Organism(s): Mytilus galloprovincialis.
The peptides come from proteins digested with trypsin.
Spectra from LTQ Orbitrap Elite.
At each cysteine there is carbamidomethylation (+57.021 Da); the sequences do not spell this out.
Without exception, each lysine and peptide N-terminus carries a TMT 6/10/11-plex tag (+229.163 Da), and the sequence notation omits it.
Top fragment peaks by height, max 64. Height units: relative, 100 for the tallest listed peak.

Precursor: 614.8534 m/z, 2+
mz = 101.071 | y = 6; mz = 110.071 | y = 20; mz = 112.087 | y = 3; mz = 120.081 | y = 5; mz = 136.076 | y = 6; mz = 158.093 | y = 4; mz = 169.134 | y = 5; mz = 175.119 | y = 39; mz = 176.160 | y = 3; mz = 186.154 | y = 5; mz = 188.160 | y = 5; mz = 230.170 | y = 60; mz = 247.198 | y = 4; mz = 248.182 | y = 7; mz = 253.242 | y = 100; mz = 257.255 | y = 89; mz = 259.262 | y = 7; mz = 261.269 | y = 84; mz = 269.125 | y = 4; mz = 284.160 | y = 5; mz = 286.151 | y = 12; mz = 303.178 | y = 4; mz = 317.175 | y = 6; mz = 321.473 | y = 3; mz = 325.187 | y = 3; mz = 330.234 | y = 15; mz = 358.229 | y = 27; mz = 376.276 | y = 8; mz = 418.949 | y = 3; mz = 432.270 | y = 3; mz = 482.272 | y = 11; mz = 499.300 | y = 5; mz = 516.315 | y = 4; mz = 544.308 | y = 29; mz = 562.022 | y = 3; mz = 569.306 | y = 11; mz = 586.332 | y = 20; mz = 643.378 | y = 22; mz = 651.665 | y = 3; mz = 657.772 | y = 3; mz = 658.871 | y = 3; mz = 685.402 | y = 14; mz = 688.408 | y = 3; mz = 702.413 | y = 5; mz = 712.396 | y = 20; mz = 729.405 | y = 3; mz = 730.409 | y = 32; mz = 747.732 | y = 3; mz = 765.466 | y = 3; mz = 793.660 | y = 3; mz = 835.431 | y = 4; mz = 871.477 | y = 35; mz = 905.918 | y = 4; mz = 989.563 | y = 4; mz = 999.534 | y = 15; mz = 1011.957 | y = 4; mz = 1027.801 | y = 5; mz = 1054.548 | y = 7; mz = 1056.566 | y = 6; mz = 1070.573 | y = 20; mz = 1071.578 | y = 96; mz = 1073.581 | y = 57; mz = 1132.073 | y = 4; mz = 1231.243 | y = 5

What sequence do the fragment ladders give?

Neutral precursor mass: 1227.692 Da, from m/z 614.8534 at charge 2+.

y-ion ladder, read starting at the C-terminus, from H2O plus a proton (19.018):
y1 175.119: +156.101 = R
y2 303.178: +128.059 = Q
y4 499.300: +196.122 = perhaps P + V (order unknown)
y5 586.332: +87.032 = S
y6 685.402: +99.070 = V
y7 871.477: +186.075 = W
MH+ - last y ion: 357.22 = Q with the terminal +229.16

b ladder from the N-terminus, baseline proton = 1.007:
b1 358.229: +357.222 = Q with the terminal +229.16
b2 544.308: +186.079 = W
b3 643.378: +99.070 = V
b4 730.409: +87.031 = S

Together the steps give QWVS(196.122 Da)QR, with each open stretch written as its mass.

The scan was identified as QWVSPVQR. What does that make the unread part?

196.122: PV, 196.121 by calculation
Whole peptide: calculated 1227.693 Da, measured 1227.692.

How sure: firm, 99%
Explained peaks: immonium Q at 101.071 | immonium R-NH3 at 112.087 | y1-NH3 at 158.093 | y1 at 175.119 | cleaved tag at 230.170 | int(VSP) at 284.160 | y2-NH3 at 286.151 | y2 at 303.178 | int(PVQ) at 325.187 | a1 at 330.234 | b1 at 358.229 | y4-NH3 at 482.272 | y4 at 499.300 | a2 at 516.315 | b2 at 544.308 | y5-NH3 at 569.306 | y5 at 586.332 | b3 at 643.378 | y6 at 685.402 | a4 at 702.413 | b4-H2O at 712.396 | b4 at 730.409 | y7 at 871.477